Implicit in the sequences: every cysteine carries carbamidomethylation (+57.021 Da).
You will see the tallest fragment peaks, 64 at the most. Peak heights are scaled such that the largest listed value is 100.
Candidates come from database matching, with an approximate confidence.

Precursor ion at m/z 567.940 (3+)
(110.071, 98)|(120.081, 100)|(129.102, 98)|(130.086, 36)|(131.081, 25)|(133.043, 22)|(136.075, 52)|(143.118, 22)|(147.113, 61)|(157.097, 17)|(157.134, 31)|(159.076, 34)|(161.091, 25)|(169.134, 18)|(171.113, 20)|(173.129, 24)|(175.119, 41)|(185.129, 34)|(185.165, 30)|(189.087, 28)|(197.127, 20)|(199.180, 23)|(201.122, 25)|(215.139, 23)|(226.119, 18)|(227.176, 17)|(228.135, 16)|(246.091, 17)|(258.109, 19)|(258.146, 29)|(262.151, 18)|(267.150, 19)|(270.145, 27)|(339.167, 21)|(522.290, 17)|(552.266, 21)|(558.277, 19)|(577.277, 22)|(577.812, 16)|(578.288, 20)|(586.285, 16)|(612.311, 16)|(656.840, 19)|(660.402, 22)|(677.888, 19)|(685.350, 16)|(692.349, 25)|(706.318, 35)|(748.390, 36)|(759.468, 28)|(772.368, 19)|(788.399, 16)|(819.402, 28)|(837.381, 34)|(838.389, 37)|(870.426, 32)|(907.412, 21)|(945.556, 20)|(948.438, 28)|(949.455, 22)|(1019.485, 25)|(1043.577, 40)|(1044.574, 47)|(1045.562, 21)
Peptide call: ASCALETVWEDRHK (strong)
Formula: C72H112N22O24S; Calculated mass: 1700.7941 Da; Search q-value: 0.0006; Measured neutral mass: 1700.798 Da; Residues whose order the peaks leave open: A1-S2, L5-V8, W9-H13
Fragment annotation: imm(H) at 110.07, y1-H2O at 129.10, y1-NH3 at 130.09, a2 at 131.08, imm(C(cam)) at 133.04, y1 at 147.11, b2 at 159.08, y2-NH3 at 267.15, y10++ at 656.84, y11++ at 692.35, y12++ at 772.37, y6 at 870.43

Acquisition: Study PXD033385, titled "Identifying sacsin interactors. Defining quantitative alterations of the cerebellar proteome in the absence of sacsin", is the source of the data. The study's record names Homo sapiens and Mus musculus. Conditions of this sample: strain: C57BL/6; material: cerebellum; genotype: wild type; extract: whole tissue lysate (8 M urea); method: Orbitrap Exploris 480. Proteins were proteolysed with trypsin. Ion dissociation was performed by HCD.